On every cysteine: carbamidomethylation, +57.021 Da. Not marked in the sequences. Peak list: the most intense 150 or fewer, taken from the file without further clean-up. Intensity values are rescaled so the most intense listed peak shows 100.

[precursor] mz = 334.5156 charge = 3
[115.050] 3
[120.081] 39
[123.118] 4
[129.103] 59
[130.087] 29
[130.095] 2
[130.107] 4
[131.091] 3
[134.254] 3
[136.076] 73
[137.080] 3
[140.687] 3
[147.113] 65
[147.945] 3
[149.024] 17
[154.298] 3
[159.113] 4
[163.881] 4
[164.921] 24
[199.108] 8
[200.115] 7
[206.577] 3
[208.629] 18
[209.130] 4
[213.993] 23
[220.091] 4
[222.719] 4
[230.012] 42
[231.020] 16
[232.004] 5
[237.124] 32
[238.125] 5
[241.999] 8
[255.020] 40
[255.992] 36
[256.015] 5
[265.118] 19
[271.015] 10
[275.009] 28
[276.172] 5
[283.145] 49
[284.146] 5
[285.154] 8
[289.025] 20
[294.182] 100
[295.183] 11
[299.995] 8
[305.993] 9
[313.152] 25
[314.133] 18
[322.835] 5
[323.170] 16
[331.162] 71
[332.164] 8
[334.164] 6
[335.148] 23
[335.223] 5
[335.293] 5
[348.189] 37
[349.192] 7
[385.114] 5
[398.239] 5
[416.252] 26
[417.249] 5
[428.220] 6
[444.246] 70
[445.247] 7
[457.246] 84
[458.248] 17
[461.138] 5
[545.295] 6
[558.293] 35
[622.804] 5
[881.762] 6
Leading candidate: KSDITYFK
Match probability: 99%
Also possible: n/a
Modifications: none
Error: +2.0 ppm
Intensity explained: 60%
Bonds covered: 5 of 7
Source protein: Grainyhead-like protein 2 homolog (GRHL2, Q6ISB3)
Location: 462-469
Protein's organism: Homo sapiens
Stretches of unproven order: K1-D3
Fragment annotation: 147.113 y1, 294.182 y2, 457.246 y3, 558.293 y4, 331.162 b3, 444.246 b4, 545.295 b5, 428.220 b7++, 129.103 y1-H2O, 130.087 y1-NH3, 276.172 y2-H2O, 199.108 b2-NH3, 313.152 b3-H2O, 314.133 b3-NH3, 416.252 a4, 237.124 internal TY-CO, 265.118 internal TY, 120.081 F immonium, 136.076 Y immonium, 130.107 y1-H2O isotope, 131.091 y1-NH3 isotope, 137.080 Y immonium isotope, 238.125 internal TY-CO isotope, 295.183 y2 isotope, 332.164 b3 isotope, 445.247 b4 isotope, 458.248 y3 isotope

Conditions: The analysed material came from Homo sapiens. The enzyme used for digestion was trypsin. MS/MS fragmentation: HCD.